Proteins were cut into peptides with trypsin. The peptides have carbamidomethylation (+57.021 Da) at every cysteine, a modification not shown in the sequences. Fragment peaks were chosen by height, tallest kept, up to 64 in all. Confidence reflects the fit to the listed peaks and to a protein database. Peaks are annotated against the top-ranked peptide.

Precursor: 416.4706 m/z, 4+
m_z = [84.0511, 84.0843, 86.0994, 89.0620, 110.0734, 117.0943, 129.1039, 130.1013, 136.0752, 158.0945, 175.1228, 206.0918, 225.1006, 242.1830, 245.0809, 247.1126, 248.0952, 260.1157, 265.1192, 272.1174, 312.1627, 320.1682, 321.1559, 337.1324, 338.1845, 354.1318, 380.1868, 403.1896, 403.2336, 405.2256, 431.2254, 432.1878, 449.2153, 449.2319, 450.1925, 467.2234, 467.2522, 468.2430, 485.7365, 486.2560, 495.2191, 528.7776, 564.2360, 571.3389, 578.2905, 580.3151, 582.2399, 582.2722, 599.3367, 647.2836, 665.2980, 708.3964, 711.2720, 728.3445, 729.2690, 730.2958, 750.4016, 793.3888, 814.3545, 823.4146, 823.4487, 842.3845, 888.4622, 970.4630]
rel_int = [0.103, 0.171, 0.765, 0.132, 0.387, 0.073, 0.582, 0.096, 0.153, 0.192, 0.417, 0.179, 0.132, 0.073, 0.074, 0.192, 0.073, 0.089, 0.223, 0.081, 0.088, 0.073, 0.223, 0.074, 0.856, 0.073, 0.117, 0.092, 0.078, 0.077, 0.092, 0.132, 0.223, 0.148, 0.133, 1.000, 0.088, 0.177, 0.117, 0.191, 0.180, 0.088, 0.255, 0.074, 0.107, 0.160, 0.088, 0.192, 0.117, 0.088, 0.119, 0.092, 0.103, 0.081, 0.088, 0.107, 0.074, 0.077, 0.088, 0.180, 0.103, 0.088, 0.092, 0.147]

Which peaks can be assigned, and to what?
| m/z | ion |
|---|---|
| 338.1845 | y2 |
| 467.2234 | y3 |
| 580.3151 | y4 |
| 242.1830 | b2 |
| 486.2560 | b4 |
| 599.3367 | b5 |
| 823.4146 | b7 |
| 970.4630 | b8 |
| 485.7365 | b8^2+ |
| 158.0945 | y1-NH3 |
| 320.1682 | y2-H2O |
| 321.1559 | y2-NH3 |
| 449.2153 | y3-H2O |
| 450.1925 | y3-NH3 |
| 468.2430 | b4-H2O |
| 571.3389 | a5 |
| 495.2191 | internal-DEIH |
| 110.0734 | H immonium |
| 136.0752 | Y immonium |

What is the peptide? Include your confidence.
LKDEIHSM(ox)IIEYR, high, 99%

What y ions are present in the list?
y2, y3 and y4.

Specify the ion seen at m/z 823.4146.
m/z 823.4146 is assigned as b7, that is, the first 7 residues (LKDEIHS), charge 1+.

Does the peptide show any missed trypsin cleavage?
Missed after K2; count 1.